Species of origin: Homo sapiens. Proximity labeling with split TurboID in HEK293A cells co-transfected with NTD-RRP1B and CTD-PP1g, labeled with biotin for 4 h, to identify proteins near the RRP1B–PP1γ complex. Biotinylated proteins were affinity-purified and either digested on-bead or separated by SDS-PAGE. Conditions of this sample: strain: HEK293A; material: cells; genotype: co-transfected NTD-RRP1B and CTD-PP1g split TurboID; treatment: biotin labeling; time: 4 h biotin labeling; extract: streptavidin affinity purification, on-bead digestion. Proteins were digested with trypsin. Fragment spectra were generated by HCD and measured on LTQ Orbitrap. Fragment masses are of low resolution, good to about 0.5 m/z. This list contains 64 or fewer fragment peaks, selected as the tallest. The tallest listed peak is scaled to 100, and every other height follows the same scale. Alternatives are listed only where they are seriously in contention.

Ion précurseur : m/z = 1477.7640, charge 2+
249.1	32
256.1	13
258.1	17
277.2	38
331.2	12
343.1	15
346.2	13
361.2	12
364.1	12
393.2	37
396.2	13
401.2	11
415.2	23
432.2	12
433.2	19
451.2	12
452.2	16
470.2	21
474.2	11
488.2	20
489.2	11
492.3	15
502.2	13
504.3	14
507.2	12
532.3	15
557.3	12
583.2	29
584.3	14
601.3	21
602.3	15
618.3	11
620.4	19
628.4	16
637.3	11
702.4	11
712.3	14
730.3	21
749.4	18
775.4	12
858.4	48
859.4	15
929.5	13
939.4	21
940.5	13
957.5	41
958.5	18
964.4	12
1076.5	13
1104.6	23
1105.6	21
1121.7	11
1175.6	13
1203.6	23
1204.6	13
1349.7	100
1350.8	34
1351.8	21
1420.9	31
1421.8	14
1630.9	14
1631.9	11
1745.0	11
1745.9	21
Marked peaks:
1349.7 y12
277.2 b2
393.2 y3
1350.8 y12 iso1
249.1 a2
1420.9 y13
1104.6 y10-17
433.2 b4-18
620.4 y5
749.4 y6
492.3 y4
532.3 b5-18
1421.8 y13 iso1
1630.9 y15
346.2 b3-18
964.4 b9-17
364.1 b3
451.2 b4
474.2 y4-18
1121.7 y10
1631.9 y15 iso1
637.3 b6
1745.0 y17
Leading candidate: YLSSVSSQETQGGPLAPMTGTIEKVFVK (0.99)
Chemical formula: C131H212N32O43S
Calculated monoisotopic mass: 2953.5107 Da
Error: +0.9 ppm
Intensity explained: 42%
Observed mass: 2953.513 Da